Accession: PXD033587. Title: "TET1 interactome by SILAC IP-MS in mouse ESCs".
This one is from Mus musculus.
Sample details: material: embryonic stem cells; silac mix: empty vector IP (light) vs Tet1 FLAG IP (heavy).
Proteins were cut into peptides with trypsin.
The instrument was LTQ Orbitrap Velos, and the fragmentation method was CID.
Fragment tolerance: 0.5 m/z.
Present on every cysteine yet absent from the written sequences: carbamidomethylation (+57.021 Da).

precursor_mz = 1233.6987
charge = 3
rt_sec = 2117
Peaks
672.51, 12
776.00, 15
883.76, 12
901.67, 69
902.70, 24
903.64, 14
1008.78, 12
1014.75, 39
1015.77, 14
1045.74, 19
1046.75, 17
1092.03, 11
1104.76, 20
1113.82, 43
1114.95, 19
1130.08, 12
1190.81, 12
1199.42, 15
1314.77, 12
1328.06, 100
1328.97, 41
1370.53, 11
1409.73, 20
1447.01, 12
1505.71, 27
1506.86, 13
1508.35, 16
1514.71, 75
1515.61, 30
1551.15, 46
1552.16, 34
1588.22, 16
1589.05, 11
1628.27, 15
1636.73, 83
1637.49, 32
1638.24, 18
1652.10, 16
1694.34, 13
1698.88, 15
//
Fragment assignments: 901.67 is y8 | 1014.75 is y9 +L | 1113.82 is y10 +V | 1551.15 is y14 | 776.00 is y14 2+ | 1652.10 is y15 +T | 1008.78 is y18 2+ +K[+8.0142]DI | 1328.06 is y24 2+ | 1409.73 is y25 2+ +Y | 1514.71 is y27 2+ +PL | 1588.22 is y28 2+ +F | 1636.73 is y29 2+ +P | 1694.34 is y30 2+ +D | 1045.74 is b9 | 672.51 is b6 or y6-H2O | 1130.08 is y20 2+ or y30 3+ | 1505.71 is b27 2+ or y27-H2O 2+ | 902.70 is y8 isotope | 1015.77 is y9 isotope | 1114.95 is y10 isotope | 1552.16 is y14 isotope
Candidate peptides:
- LAQDPFPLYPGELLEK[+8.0142]DITPLQVVLPNTALHLK[+8.0142] - firm
PTMs: a heavy SILAC label on K16 and a heavy SILAC label on K33
Chemical formula: C161[13C]12H276N36[15N]4O48
Theoretical neutral mass: 3698.0670 Da
Bonds covered: 12 of 32
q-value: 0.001
Protein match: Major vault protein (Mvp, Q9EQK5)
Residues: 92-124
Observed mass: 3698.074 Da